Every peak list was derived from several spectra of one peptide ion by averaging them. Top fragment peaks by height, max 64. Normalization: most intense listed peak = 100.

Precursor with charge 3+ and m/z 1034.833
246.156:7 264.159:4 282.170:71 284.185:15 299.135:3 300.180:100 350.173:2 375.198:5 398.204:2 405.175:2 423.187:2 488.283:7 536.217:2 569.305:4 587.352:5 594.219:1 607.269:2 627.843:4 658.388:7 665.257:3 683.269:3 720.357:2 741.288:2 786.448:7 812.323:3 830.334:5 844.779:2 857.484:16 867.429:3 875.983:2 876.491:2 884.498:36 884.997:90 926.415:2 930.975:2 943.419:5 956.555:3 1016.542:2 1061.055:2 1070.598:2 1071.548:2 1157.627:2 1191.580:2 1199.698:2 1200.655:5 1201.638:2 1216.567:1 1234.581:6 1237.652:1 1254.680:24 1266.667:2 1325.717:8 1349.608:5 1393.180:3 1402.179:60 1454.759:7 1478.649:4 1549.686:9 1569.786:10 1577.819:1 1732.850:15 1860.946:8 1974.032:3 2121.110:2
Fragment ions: [(246.156, "y2"), (299.135, "PSN internal"), (375.198, "y3"), (398.204, "PSNV internal"), (488.283, "y4"), (587.352, "y5"), (627.843, "y12²⁺"), (658.388, "y6"), (786.448, "y7"), (857.484, "y8"), (930.975, "y17²⁺"), (956.555, "y9"), (1061.055, "y19²⁺"), (1070.598, "y10"), (1157.627, "y11"), (1237.652, "y12-NH3"), (1254.680, "y12"), (1325.717, "y13"), (1454.759, "y14"), (1569.786, "y15"), (1732.850, "y16"), (1860.946, "y17"), (1974.032, "y18"), (2121.110, "y19")]
Ranking:
1. GRAS[+86.0004]YTMEFLKYDEAPSNVAQAVIEAR, probability 0.99
Theoretical neutral mass: 3101.4764 Da
Intensity explained: 25%
Bonds covered: 18 of 26
Protein: Elongation factor G (fusA, P0A6M8)
Stretches of unproven order: G1-E8, A26-R27

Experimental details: The sample is from Escherichia coli. These are HCD spectra.